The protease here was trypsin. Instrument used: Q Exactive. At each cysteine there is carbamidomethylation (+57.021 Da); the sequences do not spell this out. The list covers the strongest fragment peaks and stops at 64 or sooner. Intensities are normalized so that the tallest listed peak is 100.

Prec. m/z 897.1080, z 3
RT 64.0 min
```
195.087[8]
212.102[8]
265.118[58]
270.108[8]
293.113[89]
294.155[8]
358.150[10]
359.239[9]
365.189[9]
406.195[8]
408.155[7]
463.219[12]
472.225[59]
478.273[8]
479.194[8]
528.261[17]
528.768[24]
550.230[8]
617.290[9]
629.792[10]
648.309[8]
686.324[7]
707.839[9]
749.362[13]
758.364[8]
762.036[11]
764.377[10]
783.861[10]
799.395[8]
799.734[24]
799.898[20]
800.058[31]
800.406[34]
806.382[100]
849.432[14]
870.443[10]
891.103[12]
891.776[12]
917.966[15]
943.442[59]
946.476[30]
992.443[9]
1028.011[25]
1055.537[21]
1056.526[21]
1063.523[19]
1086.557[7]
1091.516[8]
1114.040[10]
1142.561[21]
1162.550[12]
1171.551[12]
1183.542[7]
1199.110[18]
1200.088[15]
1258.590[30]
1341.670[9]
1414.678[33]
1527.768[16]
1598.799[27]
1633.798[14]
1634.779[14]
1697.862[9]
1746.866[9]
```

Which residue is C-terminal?
R (arginine).

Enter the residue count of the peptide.
The peptide has 25 residues.

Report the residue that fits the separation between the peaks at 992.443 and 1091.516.
Taking the difference yields 99.073, in agreement with valine (V), residue mass 99.068.

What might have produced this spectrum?
YELGTAYGHVALGVSDIHGTCEAIR (firm)

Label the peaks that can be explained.
int GH 195.087 | a2 265.118 | b2 293.113 | int GHV 294.155 | int YGH 358.150 | y3 359.239 | b3 406.195 | b4 463.219 | y8 2+ 472.225 | y9 2+ 528.768 | b6-H2O 617.290 | y11 2+ 629.792 | y5 648.309 | y13 2+ 707.839 | y6 749.362 | y14 2+ 764.377 | y23 3+ 799.734 | y15 2+ 799.898 | y15 2+ 13C 800.406 | y7 806.382 | y16 2+ 849.432 | precursor-H2O 3+ 891.103 | y17 2+ 917.966 | y8 943.442 | y18 2+ 946.476 | b9 992.443 | y19 2+ 1028.011 | y9 1056.526 | y20 2+ 1063.523 | b10 1091.516 | y21 2+ 1114.040 | y22 2+ 1142.561 | b11 1162.550 | y10 1171.551 | y23 2+ 1199.110 | y11 1258.590 | y13 1414.678 | y14 1527.768 | y15 1598.799 | b16 1633.798 | y16 1697.862 | b17 1746.866